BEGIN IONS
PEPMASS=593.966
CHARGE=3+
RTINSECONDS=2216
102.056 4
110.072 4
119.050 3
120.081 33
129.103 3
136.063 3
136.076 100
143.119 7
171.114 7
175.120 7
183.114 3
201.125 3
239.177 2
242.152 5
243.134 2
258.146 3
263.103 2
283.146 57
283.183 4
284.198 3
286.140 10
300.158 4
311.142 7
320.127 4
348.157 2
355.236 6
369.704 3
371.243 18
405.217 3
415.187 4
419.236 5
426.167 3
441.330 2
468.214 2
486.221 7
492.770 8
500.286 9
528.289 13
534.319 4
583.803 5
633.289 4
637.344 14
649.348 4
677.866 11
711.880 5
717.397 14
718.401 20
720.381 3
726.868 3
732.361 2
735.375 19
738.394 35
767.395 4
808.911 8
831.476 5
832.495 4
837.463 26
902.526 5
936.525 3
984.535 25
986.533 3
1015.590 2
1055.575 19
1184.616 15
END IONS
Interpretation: YFDGLEAFVTHEPVR, 99%
PTMs: none; Theoretical neutral mass: 1778.8628 Da; Matched intensity: 81%; Backbone bonds with an ion: 13 of 14; Source protein: Uncharacterized protein (C3Y92_18575, A0A4P6HPU7); Residues: 36-50; Observed mass: 1778.876 Da
Peak labels: {"175.120": "y1", "371.243": "y3", "500.286": "y4", "637.344": "y5", "738.394": "y6", "369.704": "y6(2+)", "837.463": "y7", "419.236": "y7(2+)", "984.535": "y8", "492.770": "y8(2+)", "1055.575": "y9", "528.289": "y9(2+)", "1184.616": "y10", "649.348": "y11(2+)", "677.866": "y12(2+)", "735.375": "y13(2+)", "808.911": "y14(2+)", "311.142": "b2", "426.167": "b3", "720.381": "y6-H2O", "583.803": "y10-H2O(2+)", "726.868": "y13-NH3(2+)", "283.146": "a2", "143.119": "internal GL-CO", "171.114": "internal GL", "183.114": "internal VT-H2O", "201.125": "internal VT", "243.134": "internal LE", "263.103": "internal FD", "286.140": "internal DGL", "300.158": "internal GLE", "320.127": "internal FDG", "348.157": "internal EAF", "415.187": "internal DGLE", "102.056": "immonium E", "110.072": "immonium H", "120.081": "immonium F", "136.076": "immonium Y"}

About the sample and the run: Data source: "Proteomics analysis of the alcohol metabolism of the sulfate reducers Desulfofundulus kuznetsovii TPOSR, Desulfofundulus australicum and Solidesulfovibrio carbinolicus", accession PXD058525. Sample conditions: material: cells; genotype: wild type; treatment: electron donor: methanol; dose: 20 mM; medium: sulfate basal medium with cobalt and vitamin B12; time: mid-exponential phase. Protease used: trypsin. The measurements used Orbitrap Exploris 480 as the mass spectrometer and HCD for fragmentation.